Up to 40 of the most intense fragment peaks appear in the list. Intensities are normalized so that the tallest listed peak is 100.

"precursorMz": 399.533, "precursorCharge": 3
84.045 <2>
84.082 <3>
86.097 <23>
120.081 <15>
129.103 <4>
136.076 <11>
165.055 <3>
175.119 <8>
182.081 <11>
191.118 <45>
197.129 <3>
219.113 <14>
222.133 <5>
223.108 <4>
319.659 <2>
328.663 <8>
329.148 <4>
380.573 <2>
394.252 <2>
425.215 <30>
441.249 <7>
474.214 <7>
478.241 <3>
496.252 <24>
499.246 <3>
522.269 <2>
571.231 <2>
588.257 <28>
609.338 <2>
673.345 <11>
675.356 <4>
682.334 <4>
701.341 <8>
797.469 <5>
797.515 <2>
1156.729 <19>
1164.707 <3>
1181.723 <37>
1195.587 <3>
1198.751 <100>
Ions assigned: 425.215 -> y3; 588.257 -> b5; 496.252 -> y4; 86.097 -> immonium L/I; 136.076 -> immonium Y; 673.345 -> a6; 175.119 -> y1; 701.341 -> b6; 474.214 -> b4; 478.241 -> y4-H2O; 571.231 -> b5-NH3; 84.045 -> immonium E-H2O; 609.338 -> y5
ID: GRMENLASYR (prob. 0.99)
Modified residues: none; Cleavages seen: 5 of 9; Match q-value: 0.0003; Protein match: Protein phosphatase 1 regulatory subunit 3C (PPP1R3C, Q9UQK1); Residues: 308-317; Organism: Homo sapiens; Measured neutral mass: 1195.577 Da

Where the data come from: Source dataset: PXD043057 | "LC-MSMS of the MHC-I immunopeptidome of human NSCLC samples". The sample under study is from Homo sapiens. The sample: material: lung tumor tissue; clinical group: non-small cell lung carcinoma; extract: MHC class I immunoprecipitation (W6/32), eluted peptides. Proteolytic digestion was not part of the sample preparation. Spectra from orbitrap.